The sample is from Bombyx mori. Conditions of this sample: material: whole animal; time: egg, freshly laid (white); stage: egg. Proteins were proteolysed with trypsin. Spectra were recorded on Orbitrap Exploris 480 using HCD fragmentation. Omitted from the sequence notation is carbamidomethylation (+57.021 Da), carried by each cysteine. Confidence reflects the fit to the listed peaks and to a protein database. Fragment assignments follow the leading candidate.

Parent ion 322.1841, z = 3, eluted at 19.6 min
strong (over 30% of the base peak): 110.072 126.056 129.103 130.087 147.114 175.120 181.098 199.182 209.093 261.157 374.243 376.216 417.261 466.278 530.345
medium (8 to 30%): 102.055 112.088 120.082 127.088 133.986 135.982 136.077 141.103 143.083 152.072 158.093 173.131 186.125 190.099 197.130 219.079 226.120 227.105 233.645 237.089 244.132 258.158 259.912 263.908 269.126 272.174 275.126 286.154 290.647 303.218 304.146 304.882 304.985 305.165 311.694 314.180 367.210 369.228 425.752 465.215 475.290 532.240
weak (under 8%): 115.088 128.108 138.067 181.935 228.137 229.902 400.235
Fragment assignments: immonium E (102.055); immonium R-NH3 (112.088); y1-NH3 (158.093); y1 (175.120); a2 (186.125); y4++ (233.645); y2 (272.174); y5++ (311.694); y6-H2O++ (367.210); y3 (369.228); y6++ (376.216); y7++ (425.752); y4 (466.278)
Top hit: NVERPPPR
Confidence in the match: 99%
Molecular formula: C41H69N15O12
Calculated mass: 963.5250 Da
Share of listed intensity explained: 24%
Organism: Bombyx mori